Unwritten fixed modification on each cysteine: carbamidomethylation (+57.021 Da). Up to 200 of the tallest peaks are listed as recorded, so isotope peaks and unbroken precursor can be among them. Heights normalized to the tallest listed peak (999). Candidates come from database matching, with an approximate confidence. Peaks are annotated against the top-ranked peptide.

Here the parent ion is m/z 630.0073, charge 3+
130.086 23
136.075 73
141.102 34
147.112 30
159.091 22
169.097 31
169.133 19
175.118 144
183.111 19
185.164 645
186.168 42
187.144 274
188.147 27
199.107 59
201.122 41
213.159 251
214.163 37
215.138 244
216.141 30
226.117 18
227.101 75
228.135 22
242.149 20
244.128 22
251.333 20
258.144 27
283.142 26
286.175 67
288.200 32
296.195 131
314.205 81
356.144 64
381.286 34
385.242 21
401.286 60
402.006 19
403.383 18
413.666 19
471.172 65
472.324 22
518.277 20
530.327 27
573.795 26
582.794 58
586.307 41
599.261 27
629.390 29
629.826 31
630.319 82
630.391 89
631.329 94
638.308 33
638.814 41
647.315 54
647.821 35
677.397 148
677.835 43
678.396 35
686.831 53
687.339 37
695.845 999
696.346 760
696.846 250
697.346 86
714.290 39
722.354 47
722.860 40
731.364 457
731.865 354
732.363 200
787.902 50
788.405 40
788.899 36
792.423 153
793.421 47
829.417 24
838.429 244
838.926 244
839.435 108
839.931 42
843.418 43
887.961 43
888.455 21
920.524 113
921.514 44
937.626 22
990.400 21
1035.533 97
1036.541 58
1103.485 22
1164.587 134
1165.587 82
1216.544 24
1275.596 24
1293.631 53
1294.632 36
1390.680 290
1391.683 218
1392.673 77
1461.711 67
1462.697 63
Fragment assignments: 175.118 = y_1 +R; 288.200 = y_2 +I; 401.286 = y_3 +L; 530.327 = y_4 +E; 677.397 = y_5 +F; 792.423 = y_6 +D; 920.524 = y_7 +K; 1035.533 = y_8 +D; 518.277 = y_8 2+; 1164.587 = y_9 +E; 582.794 = y_9 2+; 1293.631 = y_10 +E; 647.315 = y_10 2+; 1390.680 = y_11 +P; 695.845 = y_11 2+; 1461.711 = y_12 +A; 731.364 = y_12 2+; 787.902 = y_13 2+ +L; 838.429 = y_14 2+ +T; 887.961 = y_15 2+ +V; 213.159 = b_2 +IV; 314.205 = b_3 +T; 573.795 = y_9-H2O 2+; 638.308 = y_10-H2O 2+; 686.831 = y_11-H2O 2+; 722.354 = y_12-H2O 2+; 829.417 = y_14-H2O 2+; 296.195 = b_3-H2O; 185.164 = a_2; 141.102 = internal AP-CO; 169.097 = internal AP; 183.111 = internal VT-H2O; 187.144 = internal TL-CO; 199.107 = internal PE-CO; 201.122 = internal VT; 215.138 = internal TL; 227.101 = internal PE; 244.128 = internal DK; 286.175 = internal TLA; 356.144 = internal PEE; 385.242 = internal VTLA; 471.172 = internal PEED; 599.261 = internal PEEDK; 714.290 = internal PEEDKD; 186.168 = a_2 M+1; 188.147 = internal TL-CO M+1; 214.163 = b_2 M+1; 216.141 = internal TL M+1; 638.814 = y_10-H2O 2+ M+1; 647.821 = y_10 2+ M+1; 678.396 = y_5 M+1; 687.339 = y_11-H2O 2+ M+1; 696.346 = y_11 2+ M+1; 696.846 = y_11 2+ M+2; 697.346 = y_11 2+ M+3; 722.860 = y_12-H2O 2+ M+1; 731.865 = y_12 2+ M+1; 732.363 = y_12 2+ M+2; 788.405 = y_13 2+ M+1; 788.899 = y_13 2+ M+2; 793.421 = y_6 M+1; 838.926 = y_14 2+ M+1; 839.435 = y_14 2+ M+2; 839.931 = y_14 2+ M+3; 888.455 = y_15 2+ M+1; 1036.541 = y_8 M+1; 1165.587 = y_9 M+1; 1294.632 = y_10 M+1; 1391.683 = y_11 M+1
Putative peptide: IVTLAPEEDKDFELIR - firm
Modified residues: none | Molecular formula: C85H138N20O28 | Calculated mass: 1886.9989 Da | Error: +0.6 ppm | Backbone bonds with an ion: 15 of 15 | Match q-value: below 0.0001 | Source protein: N-acetylglucosamine-6-phosphate deacetylase (BATR1942_15410, A0ABM5M1L3) | Location: 174-189 | Organism: Bacillus atrophaeus | Stretches of unproven order: none

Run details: The sample is from Bacillus atrophaeus ATCC 9372. Sample details: strain: ATCC 9372; material: spores; extract: SDS-PAGE single band, trypsin digest. The digesting enzyme was trypsin. The peptides were measured on Q Exactive HF.